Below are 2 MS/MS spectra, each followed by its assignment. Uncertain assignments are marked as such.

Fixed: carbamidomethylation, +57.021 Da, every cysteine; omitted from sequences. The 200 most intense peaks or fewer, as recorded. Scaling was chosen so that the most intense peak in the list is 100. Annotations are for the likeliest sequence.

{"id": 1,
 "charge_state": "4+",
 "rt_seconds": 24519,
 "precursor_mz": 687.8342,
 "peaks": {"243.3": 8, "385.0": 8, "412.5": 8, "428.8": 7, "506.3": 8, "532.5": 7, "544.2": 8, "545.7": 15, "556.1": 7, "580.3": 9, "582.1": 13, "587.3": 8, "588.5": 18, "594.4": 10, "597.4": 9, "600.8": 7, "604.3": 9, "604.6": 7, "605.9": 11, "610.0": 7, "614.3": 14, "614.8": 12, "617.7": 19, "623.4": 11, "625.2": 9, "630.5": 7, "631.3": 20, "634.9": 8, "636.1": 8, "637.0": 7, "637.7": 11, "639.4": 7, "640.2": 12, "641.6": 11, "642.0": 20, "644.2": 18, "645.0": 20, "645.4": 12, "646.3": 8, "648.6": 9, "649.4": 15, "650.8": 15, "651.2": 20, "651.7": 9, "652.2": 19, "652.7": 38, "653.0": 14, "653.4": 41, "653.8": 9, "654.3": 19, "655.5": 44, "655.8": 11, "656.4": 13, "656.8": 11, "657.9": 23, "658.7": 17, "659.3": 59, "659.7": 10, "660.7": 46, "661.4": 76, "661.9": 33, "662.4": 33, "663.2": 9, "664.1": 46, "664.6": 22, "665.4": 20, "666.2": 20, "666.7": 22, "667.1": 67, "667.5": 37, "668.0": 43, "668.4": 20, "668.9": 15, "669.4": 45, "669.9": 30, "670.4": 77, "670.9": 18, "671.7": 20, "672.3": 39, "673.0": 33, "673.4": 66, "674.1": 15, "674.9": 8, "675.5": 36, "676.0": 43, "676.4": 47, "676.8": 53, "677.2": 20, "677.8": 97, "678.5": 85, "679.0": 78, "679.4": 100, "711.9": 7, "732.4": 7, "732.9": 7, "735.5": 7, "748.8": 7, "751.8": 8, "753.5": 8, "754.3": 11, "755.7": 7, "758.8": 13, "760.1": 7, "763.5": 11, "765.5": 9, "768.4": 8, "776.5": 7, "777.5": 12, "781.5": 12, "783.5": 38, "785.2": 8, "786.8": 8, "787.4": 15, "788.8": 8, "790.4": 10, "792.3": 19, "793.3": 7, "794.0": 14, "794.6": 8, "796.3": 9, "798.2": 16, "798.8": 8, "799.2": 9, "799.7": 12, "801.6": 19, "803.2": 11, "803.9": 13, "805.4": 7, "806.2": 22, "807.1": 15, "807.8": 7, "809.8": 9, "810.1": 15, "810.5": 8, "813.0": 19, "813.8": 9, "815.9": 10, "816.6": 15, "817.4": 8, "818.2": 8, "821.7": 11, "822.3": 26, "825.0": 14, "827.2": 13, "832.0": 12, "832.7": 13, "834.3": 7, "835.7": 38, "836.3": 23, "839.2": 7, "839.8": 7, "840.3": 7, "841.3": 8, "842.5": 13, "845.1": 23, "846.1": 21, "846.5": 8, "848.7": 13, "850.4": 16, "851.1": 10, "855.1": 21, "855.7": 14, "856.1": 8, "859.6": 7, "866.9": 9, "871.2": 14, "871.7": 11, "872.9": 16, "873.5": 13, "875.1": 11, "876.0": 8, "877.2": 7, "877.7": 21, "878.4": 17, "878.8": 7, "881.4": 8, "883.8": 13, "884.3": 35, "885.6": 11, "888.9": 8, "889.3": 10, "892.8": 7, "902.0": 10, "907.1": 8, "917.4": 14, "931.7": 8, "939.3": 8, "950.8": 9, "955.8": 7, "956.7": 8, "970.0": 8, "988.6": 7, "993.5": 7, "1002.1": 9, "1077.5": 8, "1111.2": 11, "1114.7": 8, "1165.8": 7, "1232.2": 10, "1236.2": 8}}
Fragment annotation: no assignments
Possible identities: none found

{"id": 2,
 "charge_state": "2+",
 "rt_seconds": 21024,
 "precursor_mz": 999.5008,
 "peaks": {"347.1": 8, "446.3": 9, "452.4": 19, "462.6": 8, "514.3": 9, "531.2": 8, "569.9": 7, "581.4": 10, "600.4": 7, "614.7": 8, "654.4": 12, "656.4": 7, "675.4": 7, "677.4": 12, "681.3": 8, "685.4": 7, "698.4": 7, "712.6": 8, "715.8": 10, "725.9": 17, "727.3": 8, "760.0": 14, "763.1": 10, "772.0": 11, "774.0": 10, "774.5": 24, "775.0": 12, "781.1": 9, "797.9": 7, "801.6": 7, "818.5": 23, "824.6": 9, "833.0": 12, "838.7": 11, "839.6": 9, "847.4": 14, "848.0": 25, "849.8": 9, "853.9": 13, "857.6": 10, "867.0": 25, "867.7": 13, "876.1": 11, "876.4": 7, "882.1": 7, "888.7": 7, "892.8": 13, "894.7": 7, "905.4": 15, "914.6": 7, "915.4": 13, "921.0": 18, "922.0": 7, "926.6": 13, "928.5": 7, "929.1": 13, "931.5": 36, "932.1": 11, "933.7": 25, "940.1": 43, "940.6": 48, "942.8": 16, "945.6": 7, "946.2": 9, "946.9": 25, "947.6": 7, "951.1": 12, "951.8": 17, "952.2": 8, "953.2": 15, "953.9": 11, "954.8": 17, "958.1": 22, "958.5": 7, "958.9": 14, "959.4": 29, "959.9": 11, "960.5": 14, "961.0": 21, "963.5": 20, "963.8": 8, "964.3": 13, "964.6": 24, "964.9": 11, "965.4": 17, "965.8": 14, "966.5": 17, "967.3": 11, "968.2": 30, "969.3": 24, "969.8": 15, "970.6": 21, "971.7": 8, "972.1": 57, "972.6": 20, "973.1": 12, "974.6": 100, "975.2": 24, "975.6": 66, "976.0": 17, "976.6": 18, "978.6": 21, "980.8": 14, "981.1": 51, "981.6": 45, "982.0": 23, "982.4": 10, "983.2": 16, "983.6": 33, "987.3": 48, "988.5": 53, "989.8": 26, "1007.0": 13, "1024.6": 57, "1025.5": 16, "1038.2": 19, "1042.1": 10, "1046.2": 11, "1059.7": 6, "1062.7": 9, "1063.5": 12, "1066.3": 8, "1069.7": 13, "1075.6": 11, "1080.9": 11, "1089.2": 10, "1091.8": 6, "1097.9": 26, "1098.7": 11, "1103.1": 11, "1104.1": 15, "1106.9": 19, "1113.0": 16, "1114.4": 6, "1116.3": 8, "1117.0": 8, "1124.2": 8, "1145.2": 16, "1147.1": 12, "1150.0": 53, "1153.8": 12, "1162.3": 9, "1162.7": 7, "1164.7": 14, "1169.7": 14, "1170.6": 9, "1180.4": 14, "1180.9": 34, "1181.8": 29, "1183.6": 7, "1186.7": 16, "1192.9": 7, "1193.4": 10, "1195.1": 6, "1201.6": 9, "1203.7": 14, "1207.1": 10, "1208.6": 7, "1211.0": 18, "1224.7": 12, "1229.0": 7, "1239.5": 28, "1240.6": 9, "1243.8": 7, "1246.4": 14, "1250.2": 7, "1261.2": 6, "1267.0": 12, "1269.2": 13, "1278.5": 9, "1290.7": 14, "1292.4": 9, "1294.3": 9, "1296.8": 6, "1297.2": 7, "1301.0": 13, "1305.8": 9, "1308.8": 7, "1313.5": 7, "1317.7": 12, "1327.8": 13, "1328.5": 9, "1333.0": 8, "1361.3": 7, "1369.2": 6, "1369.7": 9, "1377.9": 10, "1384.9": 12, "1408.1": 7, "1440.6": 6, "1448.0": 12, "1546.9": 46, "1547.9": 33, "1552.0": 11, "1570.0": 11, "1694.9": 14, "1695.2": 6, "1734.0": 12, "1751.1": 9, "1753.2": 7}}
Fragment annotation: 452.4 [y4+], 698.4 [y6+ +FV], 1024.6 [y9+ +PDN], 1180.9 [y10+ +R], 1327.8 [y11+ +F], 818.5 [b8+], 974.6 [b9+ +R], 1186.7 [b11+ +PD], 1546.9 [b14+ +NFV], 1751.1 [b16+ +FG], 940.1 [b17++ +Q], 1162.7 [y10-H2O+], 654.4 [b7-NH3+], 801.6 [b8-NH3+], 1169.7 [b11-NH3+], 1025.5 [y9+ isotope], 1170.6 [b11-NH3+ isotope], 1181.8 [y10+ isotope], 1547.9 [b14+ isotope]
Possible identities:
* AGPFGQLFRPDNFVFGQT	near certain, 99%
Calculated mass: 1996.9795 Da | Backbone bonds with an ion: 8 of 17 | Specificity: one end was not made by the enzyme

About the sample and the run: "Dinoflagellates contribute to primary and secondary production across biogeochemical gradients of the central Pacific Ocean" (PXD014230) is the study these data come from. Sample details: organism: marine plankton community; material: particulate biomass on filter; setting: 600 m depth; station: 5. Enzymatic digestion was performed using trypsin. The data come from Orbitrap Fusion. Fragment masses are of low resolution, good to about 0.5 m/z.